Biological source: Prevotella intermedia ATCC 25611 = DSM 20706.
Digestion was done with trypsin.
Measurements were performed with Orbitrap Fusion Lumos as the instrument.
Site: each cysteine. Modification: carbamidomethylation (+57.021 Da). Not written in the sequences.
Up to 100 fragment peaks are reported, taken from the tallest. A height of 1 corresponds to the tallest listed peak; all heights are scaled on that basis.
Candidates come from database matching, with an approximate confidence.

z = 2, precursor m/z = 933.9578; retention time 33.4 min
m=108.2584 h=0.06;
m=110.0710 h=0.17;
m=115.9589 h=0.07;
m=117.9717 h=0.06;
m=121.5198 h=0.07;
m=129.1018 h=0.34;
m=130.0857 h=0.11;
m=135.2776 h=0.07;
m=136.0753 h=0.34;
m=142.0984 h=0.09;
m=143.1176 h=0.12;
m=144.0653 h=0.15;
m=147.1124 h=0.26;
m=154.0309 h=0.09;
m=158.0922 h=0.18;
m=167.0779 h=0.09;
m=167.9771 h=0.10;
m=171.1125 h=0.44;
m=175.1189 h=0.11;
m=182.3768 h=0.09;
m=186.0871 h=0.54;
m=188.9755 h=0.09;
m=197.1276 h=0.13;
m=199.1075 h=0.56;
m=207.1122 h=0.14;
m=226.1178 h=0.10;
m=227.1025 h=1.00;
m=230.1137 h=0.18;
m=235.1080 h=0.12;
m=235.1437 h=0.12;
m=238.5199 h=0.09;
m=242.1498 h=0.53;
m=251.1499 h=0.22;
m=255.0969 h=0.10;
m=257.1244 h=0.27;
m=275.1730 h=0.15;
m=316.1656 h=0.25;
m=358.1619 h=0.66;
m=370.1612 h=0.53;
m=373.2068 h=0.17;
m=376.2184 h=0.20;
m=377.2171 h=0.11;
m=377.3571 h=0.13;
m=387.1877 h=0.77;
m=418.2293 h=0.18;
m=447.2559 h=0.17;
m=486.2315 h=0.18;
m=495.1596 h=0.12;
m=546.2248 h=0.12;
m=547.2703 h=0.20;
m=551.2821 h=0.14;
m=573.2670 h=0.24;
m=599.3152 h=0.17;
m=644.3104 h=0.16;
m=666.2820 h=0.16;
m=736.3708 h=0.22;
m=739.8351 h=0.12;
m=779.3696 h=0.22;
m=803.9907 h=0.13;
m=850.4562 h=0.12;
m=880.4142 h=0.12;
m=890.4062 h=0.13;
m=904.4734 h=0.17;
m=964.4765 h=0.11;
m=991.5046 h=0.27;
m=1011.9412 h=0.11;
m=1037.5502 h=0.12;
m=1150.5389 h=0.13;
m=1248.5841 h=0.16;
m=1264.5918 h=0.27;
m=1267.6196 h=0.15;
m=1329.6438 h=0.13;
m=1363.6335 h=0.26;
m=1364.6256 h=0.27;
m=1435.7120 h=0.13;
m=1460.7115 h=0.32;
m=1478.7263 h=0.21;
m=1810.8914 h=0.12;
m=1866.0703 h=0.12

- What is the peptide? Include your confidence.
  GLAYVDEQSSEQIATQK
Reliability: very high, 99%
Not ruled out: none close

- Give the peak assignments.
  {"y1": 147.1124, "y2": 275.1730, "y3": 376.2184, "y4": 447.2559, "y8": 904.4734, "y9": 991.5046, "y12": 1363.6335, "b2": 171.1125, "b3": 242.1498, "y1-H2O": 129.1018, "y1-NH3": 130.0857, "y10-H2O^2": 551.2821, "a2": 143.1176, "imm(Y)": 136.0753, "y12+i": 1364.6256}

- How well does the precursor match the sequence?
  Theory gives m/z 933.9576; the error is then +0.2 ppm.

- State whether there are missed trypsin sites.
  There are none.